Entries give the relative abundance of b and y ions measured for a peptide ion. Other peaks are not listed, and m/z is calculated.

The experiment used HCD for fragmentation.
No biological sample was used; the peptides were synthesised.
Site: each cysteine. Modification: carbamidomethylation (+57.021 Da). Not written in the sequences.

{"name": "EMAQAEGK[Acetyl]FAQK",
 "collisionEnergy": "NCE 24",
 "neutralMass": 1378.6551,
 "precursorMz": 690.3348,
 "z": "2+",
 "data": [[147.113,14,"y1"],[261.090,21,"b2"],[275.171,10,"y2"],[332.127,11,"b3"],[346.208,15,"y3"],[460.186,10,"b4"],[493.277,27,"y4"],[524.775,13,"y9^2"],[531.223,12,"b5"],[560.293,27,"y10^2"],[625.814,2,"y11^2"],[660.266,5,"b6"],[663.382,8,"y5"],[720.404,71,"y6"],[849.446,66,"y7"],[887.393,3,"b8"],[920.484,100,"y8"],[1034.461,2,"b9"],[1048.542,24,"y9"],[1119.579,31,"y10"]]}

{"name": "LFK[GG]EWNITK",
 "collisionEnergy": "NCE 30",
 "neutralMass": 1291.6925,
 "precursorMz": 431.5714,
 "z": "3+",
 "data": [[147.113,48,"y1"],[248.160,100,"y2"],[261.160,28,"b2"],[361.245,41,"y3"],[395.708,5,"y6^2"],[475.287,66,"y4"],[503.298,12,"b3"],[516.777,19,"y7^2"],[590.311,22,"y8^2"],[632.340,9,"b4"],[661.367,53,"y5"],[790.409,65,"y6"],[818.420,7,"b5"],[1032.547,5,"y7"]]}

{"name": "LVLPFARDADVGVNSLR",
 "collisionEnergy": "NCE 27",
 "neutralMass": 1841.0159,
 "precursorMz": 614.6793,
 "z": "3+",
 "data": [[213.160,33,"b2"],[326.244,6,"b3"],[489.278,4,"y4"],[588.346,2,"y5"],[636.836,2,"y12^2"],[645.368,7,"y6"],[710.371,6,"y13^2"],[744.436,4,"y7"],[758.897,100,"y14^2"],[815.439,43,"y15^2"],[864.973,5,"y16^2"],[1098.594,1,"b10"]]}

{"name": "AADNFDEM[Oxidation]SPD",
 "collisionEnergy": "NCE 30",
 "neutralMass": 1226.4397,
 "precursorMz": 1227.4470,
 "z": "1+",
 "data": [[231.098,100,"y2"],[258.108,15,"b3"],[318.130,20,"y3"],[372.151,21,"b4"],[519.220,45,"b5"],[634.247,31,"b6"],[763.289,39,"b7"],[910.325,15,"b8"],[997.357,17,"b9"]]}

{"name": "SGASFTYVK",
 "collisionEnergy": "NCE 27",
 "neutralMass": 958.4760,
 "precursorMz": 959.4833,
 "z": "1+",
 "data": [[147.113,10,"y1"],[216.098,7,"b3"],[246.181,15,"y2"],[303.130,9,"b4"],[409.245,85,"y3"],[450.198,18,"b5"],[510.292,100,"y4"],[551.246,43,"b6"],[657.361,38,"y5"],[714.309,84,"b7"],[744.393,38,"y6"],[813.378,93,"b8"],[815.430,16,"y7"],[872.451,9,"y8"]]}

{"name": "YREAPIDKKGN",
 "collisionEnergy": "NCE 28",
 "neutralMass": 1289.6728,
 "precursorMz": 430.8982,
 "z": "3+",
 "data": [[133.061,2,"y1"],[223.640,9,"y4^2"],[225.111,2,"b3^2"],[260.629,16,"b4^2"],[281.153,7,"y5^2"],[309.156,72,"b5^2"],[318.177,13,"y3"],[320.172,2,"b2"],[365.698,2,"b6^2"],[386.222,23,"y7^2"],[421.740,4,"y8^2"],[423.211,2,"b7^2"],[446.272,16,"y4"],[449.214,14,"b3"],[520.251,100,"b4"],[551.306,2,"b9^2"],[561.299,68,"y5"],[579.817,4,"b10^2"],[617.304,5,"b5"],[674.383,13,"y6"],[730.388,4,"b6"],[771.436,4,"y7"],[845.415,7,"b7"]]}

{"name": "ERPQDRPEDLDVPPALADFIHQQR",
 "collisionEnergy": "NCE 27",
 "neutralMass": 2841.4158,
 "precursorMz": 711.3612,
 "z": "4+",
 "data": [[284.651,25,"y4^2"],[414.727,25,"y6^2"],[431.236,25,"y3"],[507.759,12,"y8^2"],[562.260,12,"b9^2"],[568.295,62,"y4"],[676.315,50,"b11^2"],[681.379,25,"y5"],[696.873,38,"y12^2"],[725.850,100,"b12^2"],[828.448,12,"y6"],[858.421,75,"b15^2"],[860.462,12,"y15^2"],[914.963,25,"b16^2"],[943.474,38,"y7"],[1007.995,50,"b18^2"],[1008.486,50,"b8"],[1014.512,12,"y8"],[1081.529,25,"b19^2"],[1138.071,25,"b20^2"]]}